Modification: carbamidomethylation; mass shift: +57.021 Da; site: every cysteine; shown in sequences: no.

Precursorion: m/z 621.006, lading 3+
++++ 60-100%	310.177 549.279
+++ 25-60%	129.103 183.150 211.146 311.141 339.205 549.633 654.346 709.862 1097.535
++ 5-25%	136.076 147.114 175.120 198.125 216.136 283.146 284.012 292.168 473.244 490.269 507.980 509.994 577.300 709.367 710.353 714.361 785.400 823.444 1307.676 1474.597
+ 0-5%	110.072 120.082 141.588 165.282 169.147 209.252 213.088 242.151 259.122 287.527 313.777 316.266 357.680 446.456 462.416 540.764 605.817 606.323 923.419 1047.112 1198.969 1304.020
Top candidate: SKPLQPLPNTAHSISDR
Confidence in the match: confident
Close rivals: -
Cleavages seen: 9 of 16 | Protein: Ribonuclease P protein subunit p21 (RPP21, Q9H633) | Protein positions: 124-140 | Taxon: Homo sapiens | Residues whose order the peaks leave open: S1-K2, P3-Q5, P8-T10, I14-D16
Peaks accounted for: Imm-H = 110.072, y1 = 175.120, int PL-CO = 183.150, b2-H2O = 198.125, int PL = 211.146, b2 = 216.136, int LQ = 242.151, int PLQ = 339.205, y6 2+ = 357.680, y4-NH3 = 473.244, y4 = 490.269, y10-NH3 2+ = 540.764, y10 2+ = 549.279, y5 = 577.300, y11 2+ = 605.817, y11 2+ isotope = 606.323, y12 2+ = 654.346, y13-H2O 2+ = 709.367, y13-NH3 2+ = 709.862, y6 = 714.361, y7 = 785.400, y15 2+ = 823.444, y10 = 1097.535, y12 = 1307.676

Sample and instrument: Biological source: Homo sapiens. Precursor fragmentation: HCD.